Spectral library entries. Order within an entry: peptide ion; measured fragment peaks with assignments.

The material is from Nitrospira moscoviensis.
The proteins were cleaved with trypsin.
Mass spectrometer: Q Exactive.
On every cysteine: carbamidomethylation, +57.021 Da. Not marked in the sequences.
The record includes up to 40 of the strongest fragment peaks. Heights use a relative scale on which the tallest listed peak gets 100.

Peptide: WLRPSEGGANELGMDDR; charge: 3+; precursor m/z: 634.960
132.080 5
136.075 13
157.075 5
158.092 5 y(1)-17
159.091 19 W immonium
170.059 11
175.118 50 y(1)
215.138 6
216.097 6
226.081 10
244.089 11
253.165 5
255.148 6
272.160 13
273.118 5 y(2)-17
290.144 66 y(2)
310.175 7
388.145 5 y(3)-17
405.169 12 y(3)
442.223 6 b(8)^2+
456.268 15 b(3)
477.743 5 b(9)^2+
536.210 10 y(4)
570.290 12
576.207 5 y(5)-17
593.232 100 y(5)
599.282 10 b(11)^2+
617.332 6
706.315 40 y(6)
769.394 11 b(6)
826.424 5 b(7)
835.352 7 y(7)
869.399 11
883.435 21 b(8)
926.478 19 a(9)
949.404 6 y(8)
954.475 22 b(9)
1068.512 13 b(10)
1169.559 5 a(11)
1197.554 11 b(11)
Estimated probability: 0.99

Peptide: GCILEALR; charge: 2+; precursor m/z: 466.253
69.070 4
70.066 36
72.081 34
72.167 14
72.171 6
75.056 33
84.045 5 E-18 immonium
84.081 11
86.097 100 L/I immonium
99.044 6
101.071 17
110.071 12
120.080 12
129.102 12
130.065 9
130.086 4
136.076 6
158.092 7 y(1)-17
170.059 8
175.118 31 y(1)
183.113 4
185.164 6
190.064 7 a(2)
201.032 17
201.123 5
218.058 50 b(2)
223.063 5
240.133 9
243.133 4 internal LE
244.164 5
271.178 5 y(2)-17
274.187 6
331.141 5 b(3)
359.238 11 y(3)
361.025 6
402.207 7
444.277 4
488.279 18 y(4)
601.363 38 y(5)
714.449 22 y(6)
Estimated probability: 0.99

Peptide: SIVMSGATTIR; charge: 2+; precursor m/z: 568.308
86.097 41 L/I immonium
96.940 10
110.071 100
120.080 47
129.102 19
153.584 6
155.117 7
173.128 69 a(2)
175.118 55 y(1)
201.122 61 b(2)
203.120 14
231.113 10
233.163 54
239.113 7
261.159 14
300.190 13 b(3)
347.206 6
368.169 21
396.162 24
429.695 12
470.340 6
479.198 6
491.215 10
497.211 6
558.736 9
574.327 16
618.351 16 y(6)
638.281 22
675.242 7
675.373 14
695.305 9
705.384 34 y(7)
739.319 26
746.402 15
749.316 6
836.414 23 y(8)
837.433 12
875.441 21
935.487 24 y(9)
1084.422 6
Estimated probability: 0.99

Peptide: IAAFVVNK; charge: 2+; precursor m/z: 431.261
69.070 6
70.066 20
72.081 11 V immonium
73.047 3
84.081 10 K-17 immonium
86.097 100 L/I immonium
91.058 9
98.984 17
110.071 10
111.117 7
120.080 13 F immonium
127.086 5
129.102 16 y(1)-18
130.086 4 y(1)-17
147.112 6 y(1)
155.081 3
157.133 25 a(2)
158.093 3
167.055 4
175.118 8
185.128 18 b(2)
191.117 3 internal AF-28
208.952 4
219.111 8 internal AF
226.117 3
233.163 3
244.128 3 y(2)-17
245.124 5
247.143 3 internal FV
261.154 10 y(2)
290.148 6 internal AAF
318.181 8 internal AFV
340.796 3
344.976 5
360.028 2
360.223 9 y(3)
361.025 10
389.217 5 internal AAFV
459.290 5 y(4)
677.388 4 y(6)
Estimated probability: 0.99

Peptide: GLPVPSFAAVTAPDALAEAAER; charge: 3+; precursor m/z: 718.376
167.081 9 internal PS-18
169.133 52 internal PV-28
171.112 12 b(2)
175.118 35 y(1)
183.112 14
185.091 13 internal PS
185.164 17
197.128 31 internal PV
207.112 9
213.086 41 internal PD
213.159 11
254.148 14
268.164 29 b(3)
284.123 49 internal APD
304.161 9 y(2)
314.149 12 internal PSF-18
332.159 12 internal PSF
375.198 15 y(3)
397.208 8 internal PDAL
403.197 15 internal PSFA
426.733 16
446.234 40 y(4)
456.219 17
474.231 29 internal PSFAA
521.761 14 y(10)^2+
557.269 10 y(5)-18
573.300 18 internal PSFAAV
575.275 38 y(5)
599.314 19 internal PVPSFA
646.312 77 y(6)
656.337 16
670.353 32
759.396 25 y(7)
769.419 10 b(8)
830.432 47 y(8)
852.461 11
945.460 24 y(9)
1042.511 100 y(10)
1113.549 15 y(11)
1214.591 25 y(12)
Estimated probability: 0.99